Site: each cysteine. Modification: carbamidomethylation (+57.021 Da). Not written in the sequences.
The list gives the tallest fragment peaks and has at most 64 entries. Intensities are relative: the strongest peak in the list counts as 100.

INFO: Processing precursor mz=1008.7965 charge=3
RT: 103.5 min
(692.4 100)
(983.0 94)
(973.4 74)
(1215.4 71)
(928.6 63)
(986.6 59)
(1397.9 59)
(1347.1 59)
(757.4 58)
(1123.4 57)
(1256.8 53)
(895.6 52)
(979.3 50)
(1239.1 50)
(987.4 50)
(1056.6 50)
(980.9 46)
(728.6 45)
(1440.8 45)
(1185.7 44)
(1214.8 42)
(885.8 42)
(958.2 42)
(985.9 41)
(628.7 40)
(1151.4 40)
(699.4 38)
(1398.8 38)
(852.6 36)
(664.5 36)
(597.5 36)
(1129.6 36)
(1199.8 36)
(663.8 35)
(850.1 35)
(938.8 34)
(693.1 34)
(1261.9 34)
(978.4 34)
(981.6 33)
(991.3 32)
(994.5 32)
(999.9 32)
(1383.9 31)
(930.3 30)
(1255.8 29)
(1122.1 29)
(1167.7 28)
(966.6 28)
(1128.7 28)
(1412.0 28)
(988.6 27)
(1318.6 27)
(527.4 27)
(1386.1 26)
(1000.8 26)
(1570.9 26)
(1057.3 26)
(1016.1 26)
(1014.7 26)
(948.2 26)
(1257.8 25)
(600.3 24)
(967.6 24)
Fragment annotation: 885.8 -> y15(2+); 1347.1 -> y23(2+); 1412.0 -> y24(2+); 692.4 -> b13(2+); 850.1 -> b15(2+); 1014.7 -> b18(2+); 1256.8 -> b22(2+)
Best candidate: MAEASEAM[Dioxidation]CLEGAEWELSKENIQPLR, 30%; or MAEASEAMCLEGAEW[Dioxidation]ELSKENIQPLR, 5%
Localization is not certain.

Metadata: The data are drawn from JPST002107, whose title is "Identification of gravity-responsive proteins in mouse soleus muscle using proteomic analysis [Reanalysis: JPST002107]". Sample species: Mus musculus. Conditions of this sample: strain: C57BL/6J; material: soleus muscle; treatment: hypergravity. The digesting enzyme was trypsin. Spectrometer: LTQ Orbitrap Elite. Fragment m/z values are accurate only to about 0.5.